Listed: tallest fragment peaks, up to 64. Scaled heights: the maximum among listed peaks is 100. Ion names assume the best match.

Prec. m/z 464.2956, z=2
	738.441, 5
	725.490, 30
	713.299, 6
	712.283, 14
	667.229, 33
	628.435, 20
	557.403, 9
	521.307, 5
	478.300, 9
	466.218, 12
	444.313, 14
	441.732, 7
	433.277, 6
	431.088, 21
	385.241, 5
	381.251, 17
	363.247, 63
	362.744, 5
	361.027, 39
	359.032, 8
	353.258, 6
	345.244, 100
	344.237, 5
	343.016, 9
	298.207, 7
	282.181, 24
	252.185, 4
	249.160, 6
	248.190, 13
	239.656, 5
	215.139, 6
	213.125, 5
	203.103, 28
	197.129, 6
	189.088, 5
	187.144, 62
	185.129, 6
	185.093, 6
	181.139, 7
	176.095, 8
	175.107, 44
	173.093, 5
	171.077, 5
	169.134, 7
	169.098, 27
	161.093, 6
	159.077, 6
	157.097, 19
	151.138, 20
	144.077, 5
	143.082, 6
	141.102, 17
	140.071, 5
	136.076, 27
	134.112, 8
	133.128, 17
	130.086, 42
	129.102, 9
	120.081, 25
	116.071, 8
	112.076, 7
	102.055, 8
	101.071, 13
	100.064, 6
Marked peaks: y1+ +K(+4.03) = 151.14, y2+ +P = 248.19, y3+ +P = 345.24, y4+ +V = 444.31, y5+ +I = 557.40, y6+ +A = 628.44, y7+ +P = 725.49, y7++ = 363.25, b2+ +TT = 203.10, y1-H2O+ = 133.13, y1-NH3+ = 134.11, b2-H2O+ = 185.09, a2+ = 175.11, internal PAI = 282.18, internal PAIV = 381.25, internal PAIVP = 478.30
Leading candidate: TTPAIVPPK(+4.03), 0.99
Mods: a SILAC label on K9 | Elemental formula: C43H70[2H]4N10O12 | Precursor error: +3.0 ppm | Backbone bonds with an ion: 7 of 8 | Source protein: Probable helicase senataxin (SETX, Q7Z333) | Position in protein: 1264-1272 | Observed mass: 926.577 Da

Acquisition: Material from Homo sapiens was analysed. Conditions of this sample: strain: HAP1; material: cells; dose: 5 µM; time: 4 hours; extract: diGly (ubiquitin remnant) peptide enrichment. Proteolysis was carried out with trypsin. Instrument = Q Exactive Plus; fragmentation = HCD.